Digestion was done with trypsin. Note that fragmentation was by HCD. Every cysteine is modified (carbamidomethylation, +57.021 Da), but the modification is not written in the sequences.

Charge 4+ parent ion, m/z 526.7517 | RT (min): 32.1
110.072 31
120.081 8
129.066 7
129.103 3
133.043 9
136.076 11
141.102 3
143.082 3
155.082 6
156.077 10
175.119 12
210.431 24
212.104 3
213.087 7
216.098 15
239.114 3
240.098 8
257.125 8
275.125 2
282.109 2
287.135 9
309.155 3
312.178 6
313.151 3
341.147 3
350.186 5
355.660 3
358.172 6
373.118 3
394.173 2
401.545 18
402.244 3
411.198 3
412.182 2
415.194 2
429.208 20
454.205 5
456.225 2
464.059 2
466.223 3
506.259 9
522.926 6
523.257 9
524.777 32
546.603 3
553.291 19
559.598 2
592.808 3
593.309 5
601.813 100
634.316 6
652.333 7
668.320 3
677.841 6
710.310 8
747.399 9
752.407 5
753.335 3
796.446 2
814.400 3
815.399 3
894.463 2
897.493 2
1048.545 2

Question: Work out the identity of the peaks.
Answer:
- 110.072: immonium H
- 120.081: immonium F
- 133.043: immonium C(cam)
- 143.082: internal AA
- 155.082: internal PG
- 175.119: y1
- 212.104: internal GPG
- 213.087: internal PD
- 216.098: b2
- 257.125: internal NAA
- 275.125: internal HH
- 287.135: b3
- 309.155: internal PGPG
- 312.178: y2
- 341.147: b4-NH3
- 350.186: y9³⁺
- 358.172: b4
- 373.118: internal PDC
- 401.545: y11³⁺
- 411.198: b5-H2O
- 412.182: b5-NH3
- 429.208: b5
- 456.225: internal PGPGF
- 506.259: y4
- 524.777: y9²⁺
- 553.291: y10²⁺
- 601.813: y11²⁺
- 634.316: y5
- 652.333: y12²⁺
- 668.320: y19³⁺
- 747.399: y6
- 894.463: y7
- 1048.545: y9

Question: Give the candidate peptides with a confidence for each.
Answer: TNAAAPDCTPGPGFLQGHHR
Probability correct: 0.99

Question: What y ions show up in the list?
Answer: y1, y2, y4, y5, y6, y7, y9, y10, y11, y12 and y19.

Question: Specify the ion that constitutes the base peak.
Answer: The signal at m/z 601.813 is annotated y11²⁺: the last 11 residues (PGPGFLQGHHR), charge 2+.

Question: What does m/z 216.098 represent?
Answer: At m/z 216.098 the ion is b2, which denotes the first 2 residues (TN), charge 1+.